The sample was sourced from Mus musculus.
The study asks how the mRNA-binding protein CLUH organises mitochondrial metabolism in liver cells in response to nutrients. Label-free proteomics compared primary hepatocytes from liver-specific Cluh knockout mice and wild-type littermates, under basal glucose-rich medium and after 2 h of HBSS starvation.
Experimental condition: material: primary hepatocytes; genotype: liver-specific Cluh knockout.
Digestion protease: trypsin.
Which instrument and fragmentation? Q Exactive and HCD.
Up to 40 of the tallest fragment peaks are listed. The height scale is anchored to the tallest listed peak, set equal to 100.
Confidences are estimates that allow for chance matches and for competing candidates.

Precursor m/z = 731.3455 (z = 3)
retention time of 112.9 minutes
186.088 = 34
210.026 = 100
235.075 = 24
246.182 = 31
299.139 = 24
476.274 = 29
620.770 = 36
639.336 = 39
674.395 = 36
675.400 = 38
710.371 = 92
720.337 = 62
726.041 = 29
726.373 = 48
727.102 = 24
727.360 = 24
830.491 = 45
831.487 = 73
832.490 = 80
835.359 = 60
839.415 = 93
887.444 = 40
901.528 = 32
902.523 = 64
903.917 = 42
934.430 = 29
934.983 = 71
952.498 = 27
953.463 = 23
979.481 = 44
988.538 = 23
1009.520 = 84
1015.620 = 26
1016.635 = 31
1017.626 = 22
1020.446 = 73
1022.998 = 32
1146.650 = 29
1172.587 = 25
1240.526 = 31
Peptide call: M[+15.9949]SGSGRELGEYGLQ[+0.9840]AYTEVK, probability 99%
Mods: oxidation on M1 and deamidation on Q14; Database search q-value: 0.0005; Order not shown by the fragments: G3-E10, T17-E18, V19-K20
Annotated peaks:
186.088 = 34 [n/a]
210.026 = 100 [n/a]
235.075 = 24 [b2]
246.182 = 31 [y2]
299.139 = 24 [n/a]
476.274 = 29 [y4]
620.770 = 36 [b12++]
639.336 = 39 [y5]
674.395 = 36 [n/a]
675.400 = 38 [n/a]
710.371 = 92 [y6]
720.337 = 62 [n/a]
726.041 = 29 [n/a]
726.373 = 48 [n/a]
727.102 = 24 [n/a]
727.360 = 24 [y13-H2O++]
830.491 = 45 [n/a]
831.487 = 73 [n/a]
832.490 = 80 [n/a]
835.359 = 60 [n/a]
839.415 = 93 [y7]
887.444 = 40 [n/a]
901.528 = 32 [n/a]
902.523 = 64 [n/a]
903.917 = 42 [n/a]
934.430 = 29 [n/a]
934.983 = 71 [n/a]
952.498 = 27 [y8]
953.463 = 23 [n/a]
979.481 = 44 [y18++]
988.538 = 23 [n/a]
1009.520 = 84 [y9]
1015.620 = 26 [n/a]
1016.635 = 31 [n/a]
1017.626 = 22 [n/a]
1020.446 = 73 [b10]
1022.998 = 32 [y19++]
1146.650 = 29 [n/a]
1172.587 = 25 [y10]
1240.526 = 31 [b12]